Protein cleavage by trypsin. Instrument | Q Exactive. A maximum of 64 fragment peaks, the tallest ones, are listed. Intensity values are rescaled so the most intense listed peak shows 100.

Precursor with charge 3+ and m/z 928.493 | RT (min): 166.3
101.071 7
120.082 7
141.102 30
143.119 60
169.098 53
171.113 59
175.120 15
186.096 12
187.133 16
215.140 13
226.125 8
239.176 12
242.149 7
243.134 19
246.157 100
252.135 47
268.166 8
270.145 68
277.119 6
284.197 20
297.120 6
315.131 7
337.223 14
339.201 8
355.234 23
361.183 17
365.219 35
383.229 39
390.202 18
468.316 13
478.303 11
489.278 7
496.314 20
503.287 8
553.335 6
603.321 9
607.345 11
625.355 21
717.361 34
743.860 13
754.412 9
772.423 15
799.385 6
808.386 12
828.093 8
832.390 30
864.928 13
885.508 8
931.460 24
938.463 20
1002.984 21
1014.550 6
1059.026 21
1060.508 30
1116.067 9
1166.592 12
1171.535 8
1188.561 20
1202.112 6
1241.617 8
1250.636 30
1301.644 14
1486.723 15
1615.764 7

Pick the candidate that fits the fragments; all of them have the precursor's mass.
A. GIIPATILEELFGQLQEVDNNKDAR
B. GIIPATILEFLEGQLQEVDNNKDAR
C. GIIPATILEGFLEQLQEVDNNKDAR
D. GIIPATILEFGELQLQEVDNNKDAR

B, sequence GIIPATILEFLEGQLQEVDNNKDAR. Match counts for b and y ions: 22 for A, 25 for B, 20 for C and 21 for D.

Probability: 0.99
Peak annotations:
101.07 immonium Q
120.08 immonium F
141.10 internal PA-CO
143.12 a2
169.10 internal PA
171.11 b2
175.12 y1
215.14 internal TI
242.15 internal QL
243.13 internal LE
246.16 y2
252.14 internal PAT-H2O
270.15 internal PAT
277.12 internal EF
284.20 b3
297.12 internal EGQ-H2O
315.13 internal EGQ
361.18 y3
383.23 internal IPAT
390.20 internal LEF
489.28 y4
496.31 internal PATIL
503.29 internal ILEF
553.34 b6
603.32 y5
625.36 internal PATILE
717.36 y6
743.86 y13++
799.39 y14-H2O++
808.39 y14++
832.39 y7
864.93 y15++
931.46 y8
938.46 y16++
1002.98 y17++
1060.51 y9
1116.07 y19++
1166.59 y20++
1171.54 y10-NH3
1188.56 y10
1202.11 y21++
1250.64 y22++
1301.64 y11
1486.72 y13
1615.76 y14